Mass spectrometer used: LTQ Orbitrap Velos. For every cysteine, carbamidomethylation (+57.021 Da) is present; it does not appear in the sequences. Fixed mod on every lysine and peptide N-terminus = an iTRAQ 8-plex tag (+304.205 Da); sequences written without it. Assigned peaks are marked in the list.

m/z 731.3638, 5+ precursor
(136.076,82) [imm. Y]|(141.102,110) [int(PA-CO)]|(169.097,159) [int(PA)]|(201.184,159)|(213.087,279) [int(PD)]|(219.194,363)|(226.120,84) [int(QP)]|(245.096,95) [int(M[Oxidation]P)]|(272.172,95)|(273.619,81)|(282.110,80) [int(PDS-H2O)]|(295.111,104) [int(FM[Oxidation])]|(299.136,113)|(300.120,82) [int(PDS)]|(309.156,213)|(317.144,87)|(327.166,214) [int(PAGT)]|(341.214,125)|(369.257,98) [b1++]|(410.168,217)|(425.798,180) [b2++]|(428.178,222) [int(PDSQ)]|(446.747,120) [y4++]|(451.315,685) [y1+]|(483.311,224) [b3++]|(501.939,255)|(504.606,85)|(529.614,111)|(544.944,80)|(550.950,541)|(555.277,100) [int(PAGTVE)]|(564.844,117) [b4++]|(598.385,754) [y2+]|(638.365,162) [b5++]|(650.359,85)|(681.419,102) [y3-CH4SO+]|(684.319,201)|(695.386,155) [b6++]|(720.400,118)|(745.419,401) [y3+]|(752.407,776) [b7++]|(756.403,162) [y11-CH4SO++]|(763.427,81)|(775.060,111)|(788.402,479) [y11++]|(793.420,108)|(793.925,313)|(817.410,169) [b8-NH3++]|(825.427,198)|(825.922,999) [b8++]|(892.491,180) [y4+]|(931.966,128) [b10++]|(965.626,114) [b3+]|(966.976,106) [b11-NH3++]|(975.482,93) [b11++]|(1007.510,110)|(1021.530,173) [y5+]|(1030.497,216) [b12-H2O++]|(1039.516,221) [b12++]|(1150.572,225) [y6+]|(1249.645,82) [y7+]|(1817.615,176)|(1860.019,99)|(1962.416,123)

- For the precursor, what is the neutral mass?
  The value is 3651.783 Da, the product of (m/z − 1.00728) and 5.

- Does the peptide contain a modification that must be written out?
  Yes, namely oxidation on M5, oxidation on M8 and oxidation on M21.

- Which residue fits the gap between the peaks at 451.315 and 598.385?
  A gap of 147.070 fits phenylalanine (F), residue mass 147.068.

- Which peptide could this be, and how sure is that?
  1) KIDYM[Oxidation]NNM[Oxidation]PDSQPAGTVEEFM[Oxidation]FK, confident

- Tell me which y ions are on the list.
  y1, y2, y3, y4, y5, y6, y7 and y11.